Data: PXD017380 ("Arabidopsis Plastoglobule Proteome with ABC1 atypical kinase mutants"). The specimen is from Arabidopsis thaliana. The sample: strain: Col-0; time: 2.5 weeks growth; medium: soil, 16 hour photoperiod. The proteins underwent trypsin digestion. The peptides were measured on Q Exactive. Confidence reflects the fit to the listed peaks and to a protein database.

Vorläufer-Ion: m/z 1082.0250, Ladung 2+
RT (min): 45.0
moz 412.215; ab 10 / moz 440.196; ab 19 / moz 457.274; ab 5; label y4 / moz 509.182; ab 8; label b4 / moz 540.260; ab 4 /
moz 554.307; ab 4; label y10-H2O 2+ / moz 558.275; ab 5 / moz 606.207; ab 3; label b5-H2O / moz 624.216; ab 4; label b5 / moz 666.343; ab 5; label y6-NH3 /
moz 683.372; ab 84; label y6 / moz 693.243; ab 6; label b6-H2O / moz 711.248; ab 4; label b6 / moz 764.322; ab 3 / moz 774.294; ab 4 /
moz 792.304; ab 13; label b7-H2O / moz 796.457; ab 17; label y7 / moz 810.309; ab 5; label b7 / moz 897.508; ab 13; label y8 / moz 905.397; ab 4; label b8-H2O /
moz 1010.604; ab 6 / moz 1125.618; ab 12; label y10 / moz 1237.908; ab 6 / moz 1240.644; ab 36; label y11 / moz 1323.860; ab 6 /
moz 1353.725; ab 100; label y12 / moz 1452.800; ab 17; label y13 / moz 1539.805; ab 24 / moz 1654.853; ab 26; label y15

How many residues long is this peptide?
Residues: 19.

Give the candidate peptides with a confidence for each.
DTEYDSVLDDLTLPENVPK
How sure: 0.99

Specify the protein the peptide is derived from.
Gamma carbonic anhydrase 3, mitochondrial (GAMMACA3, Q94AU7), residues 238 to 256.

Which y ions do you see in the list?
y4, y6, y7, y8, y10, y11, y12, y13 and y15.

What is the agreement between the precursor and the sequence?
Expected m/z 1082.0206; deviation +4.1 ppm.